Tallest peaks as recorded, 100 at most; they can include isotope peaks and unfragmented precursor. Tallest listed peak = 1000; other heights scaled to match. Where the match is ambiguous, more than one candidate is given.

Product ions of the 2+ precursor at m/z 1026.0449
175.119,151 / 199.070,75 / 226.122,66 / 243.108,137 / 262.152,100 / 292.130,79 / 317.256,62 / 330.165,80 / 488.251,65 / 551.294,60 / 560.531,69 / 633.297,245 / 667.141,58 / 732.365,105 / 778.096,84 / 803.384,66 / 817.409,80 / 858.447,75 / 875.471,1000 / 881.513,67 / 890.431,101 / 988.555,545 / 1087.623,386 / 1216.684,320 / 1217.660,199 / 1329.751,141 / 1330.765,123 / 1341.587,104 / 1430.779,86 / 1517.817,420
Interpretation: GFSELSTLEVLPQVYNVR (prob. 99%)
Modified residues: none; Molecular formula: C93H147N23O29; Calculated monoisotopic mass: 2050.0735 Da; Matched intensity: 64%; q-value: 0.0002; From protein: tRNA (adenine(58)-N(1))-methyltransferase catalytic subunit TRMT61A (TRMT61A, Q96FX7); Species: Homo sapiens; Neutral mass: 2050.075 Da; Order not fixed by the main ion series: G1-S3, E4-L5, L8-E9, P12-V14, Y15-V17
Assigned peaks: 875.471 -> y7 | 988.555 -> y8 | 1517.817 -> y13 | 1087.623 -> y9 | 175.119 -> y1 | 1329.751 -> y11 | 1330.765 -> y11 13C | 1430.779 -> y12 | 817.409 -> b8-H2O | 330.165 -> internal SEL | 292.130 -> b3 | 858.447 -> y7-NH3 | 488.251 -> internal PQVY | 551.294 -> y4

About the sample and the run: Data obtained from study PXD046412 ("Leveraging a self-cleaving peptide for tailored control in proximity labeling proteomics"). Sample: Homo sapiens. Conditions of this sample: material: cells; extract: streptavidin pull-down of biotinylated proteins. Cleavage enzyme: trypsin. MS/MS acquired on Q Exactive HF. Processing: isotope clusters collapsed and converted to charge 1; other peaks left as measured.